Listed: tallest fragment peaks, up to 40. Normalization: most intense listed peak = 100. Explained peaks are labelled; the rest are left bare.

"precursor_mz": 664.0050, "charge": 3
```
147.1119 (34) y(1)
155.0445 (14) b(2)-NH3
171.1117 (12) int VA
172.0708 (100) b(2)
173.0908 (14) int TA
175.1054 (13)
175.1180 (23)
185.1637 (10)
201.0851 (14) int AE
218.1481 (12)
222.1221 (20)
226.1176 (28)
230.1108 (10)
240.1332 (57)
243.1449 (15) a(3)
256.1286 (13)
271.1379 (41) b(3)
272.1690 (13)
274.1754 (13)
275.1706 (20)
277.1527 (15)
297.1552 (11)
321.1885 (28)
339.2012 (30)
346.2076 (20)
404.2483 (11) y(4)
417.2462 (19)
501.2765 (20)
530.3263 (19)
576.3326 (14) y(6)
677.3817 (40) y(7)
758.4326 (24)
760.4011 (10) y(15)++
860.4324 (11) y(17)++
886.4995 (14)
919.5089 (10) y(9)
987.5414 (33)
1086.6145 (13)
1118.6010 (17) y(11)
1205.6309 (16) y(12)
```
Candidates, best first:
1. GNVAEADKSAQEITTASGLK: 0.99
Mass error: -4.2 ppm; Matched intensity: 44%; Cleavages seen: 10 of 19; From protein: Peptidyl-prolyl cis-trans isomerase (fbp, A0A0K2G7T4); Position in protein: 24-43; Observed mass: 1988.993 Da; Order not fixed by the main ion series: G1-N2, A4-E5, A6-K8, A10-Q11, E12-I13, T15-A16, S17-L19

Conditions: The sample comes from Nitrospira moscoviensis. Sample details: run type: fraction series; strain: M-1; genome: NZ_CP011801.1; material: cells; medium: NOB mineral salts medium with nitrite; setting: membrane bioreactor, steady state; extract: soluble protein fraction, high pH reversed-phase fractionated; fraction: high pH fraction 3. The protease used was trypsin. Instrument for these spectra: Q Exactive.